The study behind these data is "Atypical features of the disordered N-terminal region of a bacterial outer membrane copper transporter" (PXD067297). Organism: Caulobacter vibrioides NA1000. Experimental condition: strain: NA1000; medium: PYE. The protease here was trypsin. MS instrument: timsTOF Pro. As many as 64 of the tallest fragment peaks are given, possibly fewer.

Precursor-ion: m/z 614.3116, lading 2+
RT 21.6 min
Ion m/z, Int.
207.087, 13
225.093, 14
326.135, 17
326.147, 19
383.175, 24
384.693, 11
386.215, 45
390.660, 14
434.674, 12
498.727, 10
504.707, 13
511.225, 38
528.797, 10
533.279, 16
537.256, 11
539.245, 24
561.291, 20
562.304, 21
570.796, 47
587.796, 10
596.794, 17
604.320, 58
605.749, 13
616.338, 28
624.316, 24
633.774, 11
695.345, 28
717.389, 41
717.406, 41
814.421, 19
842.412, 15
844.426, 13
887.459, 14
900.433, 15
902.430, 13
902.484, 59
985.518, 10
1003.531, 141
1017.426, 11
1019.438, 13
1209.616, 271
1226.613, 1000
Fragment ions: y4 (386.215) | y5 +F (533.279) | y6 +A (604.320) | y7 +I (717.406) | y9 +GQ (902.484) | y10 +T (1003.531) | y11^2+ +H (570.796) | b3 +SHT (326.147) | b4 +G (383.175) | b5 +Q (511.225) | b6 +I (624.316) | b7 +A (695.345) | b8 +F (842.412) | y10-H2O (985.518) | b2-H2O (207.087) | a8 (814.421)
Plausible peptides:
  SHTGQIAFPGGR (99%)
Explained intensity: 27%
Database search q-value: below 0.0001
Order not fixed by the main ion series: P9-R12